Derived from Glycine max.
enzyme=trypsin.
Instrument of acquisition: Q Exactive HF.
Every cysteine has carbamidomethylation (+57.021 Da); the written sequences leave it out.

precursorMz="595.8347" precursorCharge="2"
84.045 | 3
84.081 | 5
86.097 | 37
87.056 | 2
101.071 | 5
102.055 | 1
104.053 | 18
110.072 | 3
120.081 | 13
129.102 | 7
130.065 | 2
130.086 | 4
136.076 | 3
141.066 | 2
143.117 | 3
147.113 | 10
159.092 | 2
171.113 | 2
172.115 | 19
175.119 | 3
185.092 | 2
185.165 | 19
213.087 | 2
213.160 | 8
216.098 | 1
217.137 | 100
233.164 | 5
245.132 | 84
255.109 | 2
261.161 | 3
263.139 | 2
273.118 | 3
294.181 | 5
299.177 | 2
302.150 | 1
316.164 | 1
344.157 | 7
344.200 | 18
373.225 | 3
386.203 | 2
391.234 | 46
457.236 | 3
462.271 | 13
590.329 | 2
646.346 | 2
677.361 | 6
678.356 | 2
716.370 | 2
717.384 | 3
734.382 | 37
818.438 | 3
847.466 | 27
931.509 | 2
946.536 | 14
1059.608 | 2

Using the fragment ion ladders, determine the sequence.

A precursor at m/z 595.8347 with charge 2+ means a neutral mass of 1189.655 Da.

y ions, from the C-terminus, starting at water plus a proton (19.018):
y1 147.113: +128.095 = K
y2 294.181: +147.068 = F
y3 391.234: +97.053 = P
y4 462.271: +71.037 = A
y5 590.329: +128.058 = Q
y6 677.361: +87.032 = S
y7 734.382: +57.021 = G
y8 847.466: +113.084 = L/I
y9 946.536: +99.070 = V
Gap from the last y ion to MH+: 244.13 = tentatively F + P, or L/I + M, order unknown

The b series is read from the N-terminus and starts from a proton (1.007):
b2 245.132: +244.125 = tentatively F + P, or L/I + M, order unknown
b3 344.200: +99.068 = V

So far the sequence reads (244.125 Da)VLGSQAPFK, with masses in place of the unread parts. L = Leu or Ile.

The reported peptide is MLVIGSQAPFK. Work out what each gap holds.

- ML: calculated 244.125, observed 244.125
Calculated mass 1189.653 Da; observed 1189.655 Da.

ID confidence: very strong
Annotated peaks: a2 = 217.137, b2 = 245.132, y3 = 391.234, L/I immonium = 86.097, y7 = 734.382, y8 = 847.466, int(LV-CO) = 185.165, b3 = 344.200, M immonium = 104.053, y9 = 946.536, F immonium = 120.081, y4 = 462.271, y1 = 147.113, int(LV) = 213.160, y1-H2O = 129.102, int(GSQA) = 344.157, y6 = 677.361, y2 = 294.181, Q immonium = 101.071, K-NH3 immonium = 84.081, y1-NH3 = 130.086, int(GSQ) = 273.118, y3-H2O = 373.225, Q-NH3 immonium = 84.045, int(IG-CO) = 143.117, int(IG) = 171.113, y5 = 590.329, int(GSQ-H2O) = 255.109, int(IGSQ) = 386.203, y7-H2O = 716.370, int(APF) = 316.164, int(SQ) = 216.098